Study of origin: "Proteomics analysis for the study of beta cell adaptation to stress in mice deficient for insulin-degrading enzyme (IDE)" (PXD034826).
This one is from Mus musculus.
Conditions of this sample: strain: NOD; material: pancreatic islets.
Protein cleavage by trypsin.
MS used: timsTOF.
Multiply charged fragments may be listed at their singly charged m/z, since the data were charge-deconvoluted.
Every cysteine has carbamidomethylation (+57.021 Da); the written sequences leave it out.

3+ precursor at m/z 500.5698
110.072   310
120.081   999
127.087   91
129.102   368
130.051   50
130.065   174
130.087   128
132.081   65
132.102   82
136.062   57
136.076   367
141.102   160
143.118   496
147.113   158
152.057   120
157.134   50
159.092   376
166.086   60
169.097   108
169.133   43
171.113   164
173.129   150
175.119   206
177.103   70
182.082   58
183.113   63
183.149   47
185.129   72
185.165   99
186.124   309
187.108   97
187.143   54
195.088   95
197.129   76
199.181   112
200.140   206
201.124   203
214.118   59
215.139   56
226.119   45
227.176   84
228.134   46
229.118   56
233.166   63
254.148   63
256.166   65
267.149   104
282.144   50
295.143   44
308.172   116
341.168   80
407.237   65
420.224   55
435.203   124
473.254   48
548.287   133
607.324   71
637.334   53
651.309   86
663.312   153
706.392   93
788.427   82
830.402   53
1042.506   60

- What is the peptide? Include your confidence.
  HGIVEDWDLMER 0.99

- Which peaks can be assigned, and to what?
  {"imm H": 110.072, "imm W": 159.092, "y1": 175.119, "b2": 195.088, "b3": 308.172, "b4": 407.237, "y3": 435.203, "y4": 548.287, "b6": 651.309, "y5": 663.312}

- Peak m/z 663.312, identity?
  m/z 663.312 corresponds to y5, i.e. the last 5 residues (DLMER), charge 1+.

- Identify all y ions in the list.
  y1, y3, y4 and y5.

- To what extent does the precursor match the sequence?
  That is an error of +0.1 ppm, since the calculated m/z is 500.5698.

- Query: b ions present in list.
  b2, b3, b4 and b6.